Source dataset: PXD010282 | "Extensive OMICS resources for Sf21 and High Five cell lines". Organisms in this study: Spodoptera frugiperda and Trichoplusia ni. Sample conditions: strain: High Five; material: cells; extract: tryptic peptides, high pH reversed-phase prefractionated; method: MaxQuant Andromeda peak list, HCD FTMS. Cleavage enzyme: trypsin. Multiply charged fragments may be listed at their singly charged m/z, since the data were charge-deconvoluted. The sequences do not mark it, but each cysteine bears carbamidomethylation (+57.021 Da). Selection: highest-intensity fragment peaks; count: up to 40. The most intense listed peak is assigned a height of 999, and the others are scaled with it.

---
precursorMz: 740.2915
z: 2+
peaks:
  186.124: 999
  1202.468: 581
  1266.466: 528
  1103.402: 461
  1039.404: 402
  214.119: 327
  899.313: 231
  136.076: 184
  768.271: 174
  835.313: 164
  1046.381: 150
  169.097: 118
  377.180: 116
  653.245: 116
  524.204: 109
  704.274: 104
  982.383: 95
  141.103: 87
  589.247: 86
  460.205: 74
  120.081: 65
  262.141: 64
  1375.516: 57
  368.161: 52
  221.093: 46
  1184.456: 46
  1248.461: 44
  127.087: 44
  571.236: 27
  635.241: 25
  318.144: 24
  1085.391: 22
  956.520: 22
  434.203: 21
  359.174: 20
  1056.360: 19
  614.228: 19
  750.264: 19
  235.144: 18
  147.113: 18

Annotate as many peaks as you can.
120.081 -> imm. F; 136.076 -> imm. Y; 147.113 -> y1; 186.124 -> a2; 214.119 -> b2; 221.093 -> int YG; 262.141 -> y2; 359.174 -> b3-18; 368.161 -> int YGF; 377.180 -> b3; 434.203 -> b4; 460.205 -> y4-64; 524.204 -> y4; 589.247 -> y5-64; 635.241 -> y5-18; 653.245 -> y5; 704.274 -> y6-64; 750.264 -> y6-18; 768.271 -> y6; 835.313 -> y7-64; 899.313 -> y7; 982.383 -> y8-64; 1039.404 -> y9-64; 1046.381 -> y8; 1202.468 -> y10-64; 1248.461 -> y10-18; 1266.466 -> y10

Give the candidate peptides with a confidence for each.
NVYGFMDEM(ox)DDK (confidence 99%)